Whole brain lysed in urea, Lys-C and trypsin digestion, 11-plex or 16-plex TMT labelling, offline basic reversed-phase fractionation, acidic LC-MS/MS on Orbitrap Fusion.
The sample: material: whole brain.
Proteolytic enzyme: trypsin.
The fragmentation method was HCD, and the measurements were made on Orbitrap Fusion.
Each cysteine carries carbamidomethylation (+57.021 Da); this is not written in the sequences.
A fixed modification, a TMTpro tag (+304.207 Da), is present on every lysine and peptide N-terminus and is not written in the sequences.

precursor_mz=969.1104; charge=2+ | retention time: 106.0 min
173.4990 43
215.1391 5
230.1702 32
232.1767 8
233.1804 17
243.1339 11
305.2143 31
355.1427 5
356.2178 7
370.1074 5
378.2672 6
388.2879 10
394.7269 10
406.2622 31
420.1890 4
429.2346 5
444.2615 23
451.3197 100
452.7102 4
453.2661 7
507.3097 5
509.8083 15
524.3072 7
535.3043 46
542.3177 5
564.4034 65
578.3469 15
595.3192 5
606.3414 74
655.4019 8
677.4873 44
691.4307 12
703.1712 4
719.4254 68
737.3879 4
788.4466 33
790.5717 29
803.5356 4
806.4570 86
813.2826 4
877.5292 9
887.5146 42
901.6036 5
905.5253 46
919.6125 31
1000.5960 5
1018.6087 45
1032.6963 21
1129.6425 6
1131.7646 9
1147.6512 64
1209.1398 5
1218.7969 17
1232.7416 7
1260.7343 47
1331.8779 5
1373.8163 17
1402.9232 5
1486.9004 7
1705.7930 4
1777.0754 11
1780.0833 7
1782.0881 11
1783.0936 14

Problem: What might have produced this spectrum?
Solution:
#1 TEALSVIELLLK (prob. 0.99)

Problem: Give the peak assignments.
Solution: 215.14 (internal IE-CO) | 243.13 (internal IE) | 305.21 (cleaved tag) | 356.22 (internal IEL) | 378.27 (a1) | 406.26 (b1) | 429.23 (internal SVIE) | 451.32 (y1) | 507.31 (a2) | 535.30 (b2) | 564.40 (y2) | 578.35 (a3) | 606.34 (b3) | 677.49 (y3) | 691.43 (a4) | 719.43 (b4) | 788.45 (b5-H2O) | 790.57 (y4) | 806.46 (b5) | 877.53 (a6) | 887.51 (b6-H2O) | 901.60 (y5-H2O) | 905.53 (b6) | 919.61 (y5) | 1000.60 (b7-H2O) | 1018.61 (b7) | 1032.70 (y6) | 1129.64 (b8-H2O) | 1131.76 (y7) | 1147.65 (b8) | 1218.80 (y8) | 1232.74 (a9) | 1260.73 (b9) | 1331.88 (y9) | 1373.82 (b10) | 1402.92 (y10) | 1486.90 (b11)

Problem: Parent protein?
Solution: Ecm29 proteasome adaptor and scaffold (Ecpas, A0A8I6A123), residues 1824 to 1835.